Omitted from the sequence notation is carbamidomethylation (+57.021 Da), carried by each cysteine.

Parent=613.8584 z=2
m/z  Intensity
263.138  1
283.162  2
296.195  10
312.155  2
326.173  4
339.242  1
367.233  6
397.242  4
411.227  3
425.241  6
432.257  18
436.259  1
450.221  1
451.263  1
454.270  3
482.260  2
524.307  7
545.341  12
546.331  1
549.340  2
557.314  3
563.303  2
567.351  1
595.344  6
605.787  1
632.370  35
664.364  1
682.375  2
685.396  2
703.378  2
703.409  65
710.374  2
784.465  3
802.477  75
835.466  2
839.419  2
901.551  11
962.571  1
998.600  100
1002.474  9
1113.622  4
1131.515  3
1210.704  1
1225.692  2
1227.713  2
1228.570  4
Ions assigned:
y4: 432.257
y5: 545.341
y6: 632.370
y7: 703.409
y8: 802.477
y9: 901.551
y10: 998.600
y11: 1113.622
y11^2+: 557.314
b3: 326.173
b4: 425.241
b5: 524.307
b6: 595.344
b7: 682.375
y7-H2O: 685.396
y8-H2O: 784.465
b7-H2O: 664.364
a4: 397.242
a6: 567.351
internal PVV: 296.195
internal DPV: 312.155
internal PVVA: 367.233
internal DPVV: 411.227
Match: LDPVVASIGLSR (confidence 99%)
Explained intensity: 88% | Source protein: OmpW family outer membrane cation channel (ompW, A0A0H3C811) | Protein's organism: Caulobacter vibrioides | Specificity: one end was not made by the enzyme | Residues whose order the peaks leave open: G9-R12

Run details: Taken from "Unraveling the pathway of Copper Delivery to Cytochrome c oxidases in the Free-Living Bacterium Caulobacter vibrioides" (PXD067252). The specimen is from Caulobacter vibrioides NA1000. Conditions of this sample: strain: NA1000; material: whole cells. The digestion used trypsin. Measurements were performed with timsTOF Pro as the instrument.